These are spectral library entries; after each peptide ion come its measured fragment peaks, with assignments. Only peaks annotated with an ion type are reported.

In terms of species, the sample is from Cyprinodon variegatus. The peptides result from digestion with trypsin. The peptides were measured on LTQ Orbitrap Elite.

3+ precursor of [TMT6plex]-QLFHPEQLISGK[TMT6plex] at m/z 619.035
101.070 91 Q immonium
110.071 689 H immonium
120.081 143 F immonium
199.108 220 int(PE-CO)
227.103 367 int(PE)
230.170 500 intact tag
235.119 43 int(HP)
240.099 26 int(EQ-H2O)
258.108 60 int(EQ)
330.234 109 a1
355.161 451 int(PEQ)
358.229 533 b1
376.275 167 y1
433.297 234 y2
443.318 151 a2
468.245 69 int(PEQL)
471.313 943 b2
502.316 24 y3-H2O
520.329 825 y3
590.386 302 a3
633.414 514 y4
727.445 517 a4
746.496 191 y5
755.440 999 b4
852.494 48 b5
857.526 61 y6-NH3
874.554 111 y6
953.541 253 a6
981.537 397 b6
1003.595 64 y7
1081.600 123 a7
1100.646 49 y8
1109.595 188 b7
How sure: 0.99

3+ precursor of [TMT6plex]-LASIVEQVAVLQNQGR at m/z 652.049
101.071 217 Q immonium
102.055 147 E immonium
175.120 176 y1
230.171 275 intact tag
473.332 150 a3
483.312 125 b3-H2O
501.324 811 b3
586.414 222 a4
614.408 999 b4
713.477 933 b5
715.386 284 y6
814.451 423 y7
842.514 519 b6
885.490 469 y8
970.576 172 b7
How sure: 0.99